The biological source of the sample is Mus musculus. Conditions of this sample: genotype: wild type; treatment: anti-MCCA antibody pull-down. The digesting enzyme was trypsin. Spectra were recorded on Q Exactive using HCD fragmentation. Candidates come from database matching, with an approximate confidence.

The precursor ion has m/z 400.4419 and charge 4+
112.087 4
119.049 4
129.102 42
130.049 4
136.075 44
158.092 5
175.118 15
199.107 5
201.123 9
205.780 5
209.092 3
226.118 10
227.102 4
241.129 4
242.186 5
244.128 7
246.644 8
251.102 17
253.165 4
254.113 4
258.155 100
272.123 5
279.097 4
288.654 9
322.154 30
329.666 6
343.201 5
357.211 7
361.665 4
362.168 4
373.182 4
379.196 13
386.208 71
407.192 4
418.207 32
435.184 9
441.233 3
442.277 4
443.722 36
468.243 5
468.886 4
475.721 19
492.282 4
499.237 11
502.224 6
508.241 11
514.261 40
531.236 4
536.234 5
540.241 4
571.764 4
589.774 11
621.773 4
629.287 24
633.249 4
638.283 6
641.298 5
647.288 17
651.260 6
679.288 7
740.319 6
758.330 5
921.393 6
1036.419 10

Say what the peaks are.
imm. R-NH3: 112.09
imm. Y: 136.08
y1-NH3+: 158.09
y1+: 175.12
b2+: 242.19
y2-CH4SO+: 258.16
y2+: 322.15
y5-CH4SO++: 329.67
b3+: 357.21
y5++: 361.67
y3-CH4SO+: 373.18
y6-CH4SO++: 386.21
internal KDY: 407.19
y6++: 418.21
y7-CH4SO++: 443.72
y7++: 475.72
y4-CH4SO+: 502.22
y8-CH4SO++: 508.24
internal EDLR: 514.26
y8-H2O++: 531.24
internal KDYE: 536.23
y8++: 540.24
y9-CH4SO++: 589.77
y9++: 621.77
y10-CH4SO++: 647.29
y10++: 679.29

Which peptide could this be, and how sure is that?
LKDYEDLREDM(+15.99)R
Confidence: 99%

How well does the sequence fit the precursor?
Theoretical m/z = 400.4424, thus error = -1.3 ppm.

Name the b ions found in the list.
b2 and b3.